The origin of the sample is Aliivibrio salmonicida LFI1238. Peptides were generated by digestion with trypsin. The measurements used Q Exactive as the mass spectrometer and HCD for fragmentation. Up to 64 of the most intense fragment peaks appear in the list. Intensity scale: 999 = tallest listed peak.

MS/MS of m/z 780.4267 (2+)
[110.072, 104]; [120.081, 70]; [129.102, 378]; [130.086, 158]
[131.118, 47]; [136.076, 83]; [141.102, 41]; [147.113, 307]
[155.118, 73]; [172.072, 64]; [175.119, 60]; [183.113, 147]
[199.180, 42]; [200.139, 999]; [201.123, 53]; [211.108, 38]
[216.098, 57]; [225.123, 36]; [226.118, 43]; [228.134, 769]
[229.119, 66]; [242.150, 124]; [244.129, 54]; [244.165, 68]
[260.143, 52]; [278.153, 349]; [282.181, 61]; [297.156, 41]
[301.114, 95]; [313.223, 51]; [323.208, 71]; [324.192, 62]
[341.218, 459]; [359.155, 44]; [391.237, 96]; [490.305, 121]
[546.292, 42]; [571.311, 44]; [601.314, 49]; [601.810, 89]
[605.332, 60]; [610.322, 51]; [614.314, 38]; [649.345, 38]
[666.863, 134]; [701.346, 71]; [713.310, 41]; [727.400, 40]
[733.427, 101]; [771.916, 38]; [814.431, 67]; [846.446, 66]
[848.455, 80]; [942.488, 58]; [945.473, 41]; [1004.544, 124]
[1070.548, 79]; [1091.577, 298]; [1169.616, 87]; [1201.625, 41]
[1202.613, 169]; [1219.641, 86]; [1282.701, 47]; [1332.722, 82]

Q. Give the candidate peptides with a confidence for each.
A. NLLQSGVDKDVIMK
How sure: 0.99

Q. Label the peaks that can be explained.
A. y1-H2O+ (129.102), y1-NH3+ (130.086), y1+ (147.113), a2+ (200.139), b2-NH3+ (211.108), QS internal (216.098), b2+ (228.134), LQ internal (242.150), DK internal (244.129), y2-H2O+ (260.143), y2+ (278.153), a3+ (313.223), b3-H2O+ (323.208), b3-NH3+ (324.192), b3+ (341.218), DKD internal (359.155), y3+ (391.237), y4+ (490.305), y10++ (546.292), y11-H2O++ (601.314), y11-NH3++ (601.810), y5+ (605.332), y11++ (610.322), y12++ (666.863), y6+ (733.427), parent-NH3++ (771.916), y7+ (848.455), y9+ (1004.544), b10+ (1070.548), y10+ (1091.577), b11+ (1169.616), y11-H2O+ (1201.625), y11-NH3+ (1202.613), y11+ (1219.641), b12+ (1282.701), y12+ (1332.722)